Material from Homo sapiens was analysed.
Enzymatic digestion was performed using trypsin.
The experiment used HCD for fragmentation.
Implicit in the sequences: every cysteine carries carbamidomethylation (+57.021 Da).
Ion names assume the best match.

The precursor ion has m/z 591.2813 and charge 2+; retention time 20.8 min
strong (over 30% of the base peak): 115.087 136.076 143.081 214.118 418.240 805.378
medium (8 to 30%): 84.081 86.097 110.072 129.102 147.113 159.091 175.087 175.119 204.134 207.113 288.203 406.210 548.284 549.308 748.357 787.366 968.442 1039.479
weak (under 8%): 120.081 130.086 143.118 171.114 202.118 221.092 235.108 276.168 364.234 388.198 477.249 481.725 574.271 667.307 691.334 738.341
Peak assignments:
- 175.119: y1
- 276.168: y2
- 418.240: y4
- 691.334: y7
- 748.357: y8
- 805.378: y9
- 968.442: y10
- 1039.479: y11
- 143.081: b1
- 214.118: b2
- 787.366: y9-H2O
- 115.087: a1
- 207.113: int(AY-CO)
- 221.092: int(YG)
- 235.108: int(AY)
- 136.076: imm. Y
Potential peptides:
1. [Carbamyl]-VAYGGTGDAATR, 0.99
Modified residues: carbamylation on the N-terminus | Molecular formula: C48H76N16O19 | Error: +0.7 ppm | Matched intensity: 66% | Organism: Homo sapiens | Precursor neutral mass: 1180.548 Da | Order not shown by the fragments: T6-D8